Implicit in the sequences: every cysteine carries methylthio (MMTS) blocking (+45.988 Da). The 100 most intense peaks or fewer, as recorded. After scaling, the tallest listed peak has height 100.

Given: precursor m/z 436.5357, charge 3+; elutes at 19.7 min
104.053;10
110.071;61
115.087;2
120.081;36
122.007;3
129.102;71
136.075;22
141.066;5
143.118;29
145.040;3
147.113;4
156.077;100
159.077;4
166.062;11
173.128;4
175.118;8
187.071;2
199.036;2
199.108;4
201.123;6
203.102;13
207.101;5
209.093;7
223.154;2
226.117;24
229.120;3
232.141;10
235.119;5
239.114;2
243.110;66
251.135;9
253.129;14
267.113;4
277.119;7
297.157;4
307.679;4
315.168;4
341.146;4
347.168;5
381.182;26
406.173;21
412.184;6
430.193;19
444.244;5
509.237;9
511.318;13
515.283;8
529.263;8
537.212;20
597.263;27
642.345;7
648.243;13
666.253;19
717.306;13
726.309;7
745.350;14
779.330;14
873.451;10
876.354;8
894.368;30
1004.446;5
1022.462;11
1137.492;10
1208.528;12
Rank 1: VADKDIEMYSH
Posterior probability: 99%
Modifications: none | Theoretical neutral mass: 1306.5864 Da | Precursor error: -0.8 ppm | Intensity explained: 56% | Cleavages seen: 10 of 10 | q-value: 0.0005 | Cleavage: one end was not made by the enzyme
Explained peaks:
  104.053 immonium M
  110.071 immonium H
  136.075 immonium Y
  143.118 a2
  156.077 y1
  159.077 internal AD-28
  187.071 internal AD
  199.108 b4-17(2+)
  201.123 internal DI-28
  229.120 internal DI
  243.110 y2
  315.168 internal ADK
  406.173 y3
  430.193 internal ADKD
  529.263 b5
  537.212 y4
  642.345 b6
  648.243 y5-18
  666.253 y5
  779.330 y6
  876.354 y7-18
  894.368 y7
  1004.446 y8-18
  1022.462 y8
  1137.492 y9
  1208.528 y10

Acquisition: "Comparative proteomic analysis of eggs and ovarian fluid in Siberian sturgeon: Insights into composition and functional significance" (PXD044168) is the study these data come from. Source organism: Acipenser baerii. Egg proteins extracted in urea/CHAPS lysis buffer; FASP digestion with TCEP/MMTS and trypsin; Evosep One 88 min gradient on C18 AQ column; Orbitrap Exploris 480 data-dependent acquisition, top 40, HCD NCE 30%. Digestion protease: trypsin. Spectra from Orbitrap Exploris 480.